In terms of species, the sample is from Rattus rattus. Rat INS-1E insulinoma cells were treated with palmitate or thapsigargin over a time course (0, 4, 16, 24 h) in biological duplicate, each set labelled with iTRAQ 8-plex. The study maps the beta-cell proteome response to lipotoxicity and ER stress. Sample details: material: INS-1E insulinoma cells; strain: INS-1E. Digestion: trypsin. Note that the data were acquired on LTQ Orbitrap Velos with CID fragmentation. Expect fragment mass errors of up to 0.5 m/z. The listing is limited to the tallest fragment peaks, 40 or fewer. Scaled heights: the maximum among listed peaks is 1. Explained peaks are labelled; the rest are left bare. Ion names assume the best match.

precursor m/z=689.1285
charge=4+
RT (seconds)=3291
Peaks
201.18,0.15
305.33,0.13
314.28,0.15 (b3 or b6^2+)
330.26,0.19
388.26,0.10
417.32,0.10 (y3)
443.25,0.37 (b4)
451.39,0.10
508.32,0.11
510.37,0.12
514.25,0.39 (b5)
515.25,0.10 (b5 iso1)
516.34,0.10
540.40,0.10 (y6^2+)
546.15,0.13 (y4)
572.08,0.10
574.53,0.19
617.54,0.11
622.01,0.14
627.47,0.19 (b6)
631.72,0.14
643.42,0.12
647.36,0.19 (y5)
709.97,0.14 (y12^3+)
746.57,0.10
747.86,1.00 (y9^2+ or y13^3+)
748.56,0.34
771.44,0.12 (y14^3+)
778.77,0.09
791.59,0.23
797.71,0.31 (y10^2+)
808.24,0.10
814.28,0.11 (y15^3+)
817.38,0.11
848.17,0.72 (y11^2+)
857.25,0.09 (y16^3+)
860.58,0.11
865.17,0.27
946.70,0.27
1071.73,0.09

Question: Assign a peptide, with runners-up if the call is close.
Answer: [Acetyl]-AAEEALK[iTRAQ8plex]TVDHYK[iTRAQ8plex]TEIER (high, 99%)

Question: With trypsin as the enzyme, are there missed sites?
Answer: 2, located after K7 and K13.

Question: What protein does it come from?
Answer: BICD cargo adaptor 1 (Bicd1, A0A8I5ZKI9, Rattus norvegicus), residues 2 to 19.

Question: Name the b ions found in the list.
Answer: b4, b5 and b6.

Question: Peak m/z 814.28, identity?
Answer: You are looking at y15^3+ at m/z 814.28, which corresponds to the last 15 residues (EALKTVDHYKTEIER), charge 3+.